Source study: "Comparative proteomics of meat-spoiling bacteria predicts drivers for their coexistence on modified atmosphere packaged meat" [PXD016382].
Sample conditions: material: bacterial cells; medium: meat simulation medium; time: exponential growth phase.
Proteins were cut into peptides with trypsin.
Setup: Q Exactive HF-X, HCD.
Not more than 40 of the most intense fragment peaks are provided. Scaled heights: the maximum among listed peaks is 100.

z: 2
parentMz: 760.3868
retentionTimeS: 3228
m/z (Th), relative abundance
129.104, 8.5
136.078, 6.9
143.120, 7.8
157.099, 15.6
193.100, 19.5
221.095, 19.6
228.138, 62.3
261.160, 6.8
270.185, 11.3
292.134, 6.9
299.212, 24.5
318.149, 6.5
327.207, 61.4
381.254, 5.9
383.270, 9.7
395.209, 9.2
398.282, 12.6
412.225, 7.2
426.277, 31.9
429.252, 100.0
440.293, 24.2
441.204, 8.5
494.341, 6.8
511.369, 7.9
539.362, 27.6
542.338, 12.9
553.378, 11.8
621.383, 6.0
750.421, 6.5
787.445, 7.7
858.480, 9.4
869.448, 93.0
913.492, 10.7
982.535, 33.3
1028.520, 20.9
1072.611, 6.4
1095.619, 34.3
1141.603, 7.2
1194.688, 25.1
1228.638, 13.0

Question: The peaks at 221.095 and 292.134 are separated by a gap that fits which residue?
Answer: Subtraction gives 71.039, which matches the residue mass of alanine (A) (71.037).

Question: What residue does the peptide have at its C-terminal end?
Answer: R = arginine.

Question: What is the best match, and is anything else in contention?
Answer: GYASLDYEIIGYR (0.99)

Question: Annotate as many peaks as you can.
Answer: 136.08 [Y immonium]; 193.10 [a2]; 221.10 [b2]; 292.13 [b3]; 395.21 [y3]; 621.38 [y5]; 750.42 [y6]; 913.49 [y7]; 1028.52 [y8]; 1141.60 [y9]; 1228.64 [y10]
Probable co-eluting peptide: GVAVVIIPDDIPANK [z=2] - 157.10 [b2]; 228.14 [b3]; 261.16 [y2]; 327.21 [b4]; 426.28 [b5]; 429.25 [y4]; 539.36 [b6]; 542.34 [y5]; 869.45 [y8]; 982.54 [y9]; 1095.62 [y10]; 1194.69 [y11]